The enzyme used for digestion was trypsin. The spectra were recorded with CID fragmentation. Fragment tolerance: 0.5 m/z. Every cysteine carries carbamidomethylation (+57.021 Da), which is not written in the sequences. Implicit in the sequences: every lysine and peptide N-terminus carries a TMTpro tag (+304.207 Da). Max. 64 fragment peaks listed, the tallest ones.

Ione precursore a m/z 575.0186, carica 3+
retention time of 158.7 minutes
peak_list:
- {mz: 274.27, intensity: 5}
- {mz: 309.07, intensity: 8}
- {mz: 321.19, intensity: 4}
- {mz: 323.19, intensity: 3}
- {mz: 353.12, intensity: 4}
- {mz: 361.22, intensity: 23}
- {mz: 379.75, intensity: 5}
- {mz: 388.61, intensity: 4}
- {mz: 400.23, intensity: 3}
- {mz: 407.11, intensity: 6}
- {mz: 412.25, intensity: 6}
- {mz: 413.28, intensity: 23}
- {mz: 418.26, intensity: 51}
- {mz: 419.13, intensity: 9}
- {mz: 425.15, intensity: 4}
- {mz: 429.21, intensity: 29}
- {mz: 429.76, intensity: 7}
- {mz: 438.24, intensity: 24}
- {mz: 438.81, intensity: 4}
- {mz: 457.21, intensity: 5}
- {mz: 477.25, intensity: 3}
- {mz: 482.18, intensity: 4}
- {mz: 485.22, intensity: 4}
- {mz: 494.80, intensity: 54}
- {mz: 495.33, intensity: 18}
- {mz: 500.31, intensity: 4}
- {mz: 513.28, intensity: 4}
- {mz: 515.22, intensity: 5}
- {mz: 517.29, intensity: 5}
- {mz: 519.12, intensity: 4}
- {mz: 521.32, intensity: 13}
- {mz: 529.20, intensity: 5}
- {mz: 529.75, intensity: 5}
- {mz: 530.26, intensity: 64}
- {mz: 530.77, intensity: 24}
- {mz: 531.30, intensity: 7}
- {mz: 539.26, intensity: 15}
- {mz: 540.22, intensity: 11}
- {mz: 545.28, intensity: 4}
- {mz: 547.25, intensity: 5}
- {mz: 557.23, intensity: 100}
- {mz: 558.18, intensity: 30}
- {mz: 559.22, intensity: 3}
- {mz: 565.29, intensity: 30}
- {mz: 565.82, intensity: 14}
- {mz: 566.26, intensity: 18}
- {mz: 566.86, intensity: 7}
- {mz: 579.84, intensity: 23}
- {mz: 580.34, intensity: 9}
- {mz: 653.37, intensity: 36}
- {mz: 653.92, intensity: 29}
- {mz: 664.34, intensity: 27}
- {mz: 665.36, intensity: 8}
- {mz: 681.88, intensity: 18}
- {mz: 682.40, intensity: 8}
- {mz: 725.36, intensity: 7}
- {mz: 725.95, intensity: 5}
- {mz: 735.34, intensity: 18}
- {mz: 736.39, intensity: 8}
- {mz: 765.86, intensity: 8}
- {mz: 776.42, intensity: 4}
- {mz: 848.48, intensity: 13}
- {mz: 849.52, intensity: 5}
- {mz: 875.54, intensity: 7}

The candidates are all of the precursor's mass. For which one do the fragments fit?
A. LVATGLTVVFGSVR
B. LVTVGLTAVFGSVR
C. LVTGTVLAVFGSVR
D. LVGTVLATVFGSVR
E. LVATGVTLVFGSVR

Answer: C

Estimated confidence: high, 99%
Fragment assignments: 274.27 y2; 361.22 y3; 565.29 y5; 664.34 y6; 735.34 y7; 848.48 y8; 517.29 b2; 776.42 b5; 875.54 b6; 438.24 b6++; 494.80 b7++; 530.26 b8++; 579.84 b9++; 681.88 b11++; 400.23 y4-H2O; 547.25 y5-H2O; 521.32 b8-H2O++; 418.26 y4 or b1; 653.37 y13++ or b10++; 665.36 y6 M+1; 736.39 y7 M+1; 849.52 y8 M+1